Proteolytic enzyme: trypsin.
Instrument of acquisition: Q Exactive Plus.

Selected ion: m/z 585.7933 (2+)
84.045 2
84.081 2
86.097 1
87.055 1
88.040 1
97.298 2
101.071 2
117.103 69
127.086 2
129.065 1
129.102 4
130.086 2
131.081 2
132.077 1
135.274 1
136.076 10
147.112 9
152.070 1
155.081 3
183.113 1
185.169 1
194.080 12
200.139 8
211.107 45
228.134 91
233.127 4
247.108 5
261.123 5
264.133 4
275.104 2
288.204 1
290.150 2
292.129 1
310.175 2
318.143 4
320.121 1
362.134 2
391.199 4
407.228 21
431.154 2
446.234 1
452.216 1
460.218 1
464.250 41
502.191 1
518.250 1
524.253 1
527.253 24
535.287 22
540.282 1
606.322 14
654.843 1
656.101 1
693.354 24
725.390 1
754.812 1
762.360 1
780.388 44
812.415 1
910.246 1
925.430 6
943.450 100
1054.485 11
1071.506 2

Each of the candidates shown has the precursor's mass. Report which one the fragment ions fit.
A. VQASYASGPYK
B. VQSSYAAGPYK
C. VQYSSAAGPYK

Answer: C

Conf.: 99%
Explained peaks: imm. Q-NH3 (84.045); imm. K-NH3 (84.081); imm. Q (101.071); internal GP-CO (127.086); internal AG (129.065); y1-H2O (129.102); y1-NH3 (130.086); imm. Y (136.076); y1 (147.112); internal GP (155.081); a2 (200.139); b2-NH3 (211.107); b2 (228.134); internal PY-CO (233.127); internal PY (261.123); internal QY-CO (264.133); internal QY (292.129); y2 (310.175); internal GPY (318.143); b3 (391.199); y3 (407.228); b4-H2O (460.218); y4 (464.250); y10-H2O++ (527.253); y5 (535.287); y6 (606.322); y7 (693.354); y8 (780.388); y9-H2O (925.430); y9 (943.450); y10-NH3 (1054.485); y10 (1071.506)